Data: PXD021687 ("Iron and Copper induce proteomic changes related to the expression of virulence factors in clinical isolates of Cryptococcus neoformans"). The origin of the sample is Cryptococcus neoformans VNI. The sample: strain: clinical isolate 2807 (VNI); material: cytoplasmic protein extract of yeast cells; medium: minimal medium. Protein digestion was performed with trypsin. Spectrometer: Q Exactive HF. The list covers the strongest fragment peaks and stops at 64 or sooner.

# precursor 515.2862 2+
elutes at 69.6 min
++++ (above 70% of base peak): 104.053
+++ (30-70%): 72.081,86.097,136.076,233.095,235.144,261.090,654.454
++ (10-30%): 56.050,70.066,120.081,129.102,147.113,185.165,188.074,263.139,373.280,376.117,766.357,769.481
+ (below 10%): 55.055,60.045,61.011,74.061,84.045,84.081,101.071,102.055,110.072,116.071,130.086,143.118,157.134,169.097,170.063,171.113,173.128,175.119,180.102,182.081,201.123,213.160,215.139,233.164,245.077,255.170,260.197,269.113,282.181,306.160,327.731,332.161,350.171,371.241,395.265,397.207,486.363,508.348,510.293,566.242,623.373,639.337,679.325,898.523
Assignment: MEDPAIIIK
Assignment confidence: near certain
Elemental formula: C46H80N10O14S; Intensity explained: 59%; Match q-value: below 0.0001; Source protein: NEDD8-activating enzyme E1 regulatory subunit (CNAG_06219, J9VVH1); Protein positions: 139-147; Order taken from the database: P4-A5
Fragment matches:
ion	m/z
y1+	147.113
y2+	260.197
y3+	373.280
y4+	486.363
y6+	654.454
y6++	327.731
y7+	769.481
y8+	898.523
b2+	261.090
b3+	376.117
y1-H2O+	129.102
y1-NH3+	130.086
a2+	233.095
int. PA	169.097
int. ED	245.077
int. PAI	282.181
int. PAII	395.265
int. DPAI	397.207
int. PAIII	508.348
immonium P	70.066
immonium E-H2O	84.045
immonium K-NH3	84.081
immonium L/I	86.097
immonium E	102.055
immonium M	104.053